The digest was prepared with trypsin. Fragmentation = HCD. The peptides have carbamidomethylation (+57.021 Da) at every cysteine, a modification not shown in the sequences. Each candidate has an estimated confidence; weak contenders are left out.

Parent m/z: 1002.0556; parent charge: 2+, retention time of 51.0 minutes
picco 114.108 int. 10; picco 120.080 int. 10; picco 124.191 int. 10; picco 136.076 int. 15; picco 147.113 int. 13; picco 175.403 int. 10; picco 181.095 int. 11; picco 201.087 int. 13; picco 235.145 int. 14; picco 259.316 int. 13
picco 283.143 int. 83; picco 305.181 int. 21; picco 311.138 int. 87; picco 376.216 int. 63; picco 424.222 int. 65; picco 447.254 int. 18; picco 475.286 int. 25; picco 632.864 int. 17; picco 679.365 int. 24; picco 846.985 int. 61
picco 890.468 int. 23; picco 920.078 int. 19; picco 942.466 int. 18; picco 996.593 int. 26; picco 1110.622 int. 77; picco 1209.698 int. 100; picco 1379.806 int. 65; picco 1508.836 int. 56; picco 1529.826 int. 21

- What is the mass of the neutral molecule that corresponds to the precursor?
  2002.097 Da, where the mass equals 2 times (m/z − 1.00728).

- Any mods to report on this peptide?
  No, nothing to report.

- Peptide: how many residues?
  It has 19 residues.

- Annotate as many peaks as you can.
  1209.70: y12
311.14: b2
283.14: a2
1110.62: y11
424.22: b3
1379.81: y14
376.22: y4
846.99: y17++
1508.84: y15
475.29: y5
305.18: y3
136.08: immonium Y
201.09: int. AE
147.11: y1
120.08: immonium F

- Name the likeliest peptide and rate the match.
  YFLAEGIVNGHTLLVASAK (confidence 99%)